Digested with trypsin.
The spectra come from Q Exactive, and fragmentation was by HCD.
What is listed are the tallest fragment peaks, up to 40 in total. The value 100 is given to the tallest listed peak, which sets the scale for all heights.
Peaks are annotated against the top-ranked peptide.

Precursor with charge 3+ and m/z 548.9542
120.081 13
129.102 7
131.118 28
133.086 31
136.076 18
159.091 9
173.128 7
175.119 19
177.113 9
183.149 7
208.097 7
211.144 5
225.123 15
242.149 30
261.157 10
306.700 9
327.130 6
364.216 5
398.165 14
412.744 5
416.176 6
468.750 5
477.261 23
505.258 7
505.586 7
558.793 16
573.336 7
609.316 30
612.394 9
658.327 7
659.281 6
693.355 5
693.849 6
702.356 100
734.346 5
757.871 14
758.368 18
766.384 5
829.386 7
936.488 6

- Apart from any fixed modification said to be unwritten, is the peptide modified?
  No, none to report.

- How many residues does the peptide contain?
  It contains 13 residues.

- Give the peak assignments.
  imm Y	136.076
imm W	159.091
y1+	175.119
int. PL-CO	183.149
int. PL	211.144
b2-NH3+	225.123
b2+	242.149
y5++	306.700
y6++	364.216
y8-NH3++	468.750
y8++	477.261
y9++	558.793
y10++	609.316
y5+	612.394
y11-H2O++	693.355
y11-NH3++	693.849
y11++	702.356
y12-NH3++	757.871
y12-NH3++ iso1	758.368
y12++	766.384
y8-NH3+	936.488

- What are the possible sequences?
  LQWTYPEDRPLAR
ID confidence: 0.99

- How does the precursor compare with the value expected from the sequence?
  Using the theoretical m/z of 548.9546, one obtains an error of -0.7 ppm.

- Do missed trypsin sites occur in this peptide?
  It has none.

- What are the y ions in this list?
  y1, y5, y6, y8, y9, y10, y11 and y12.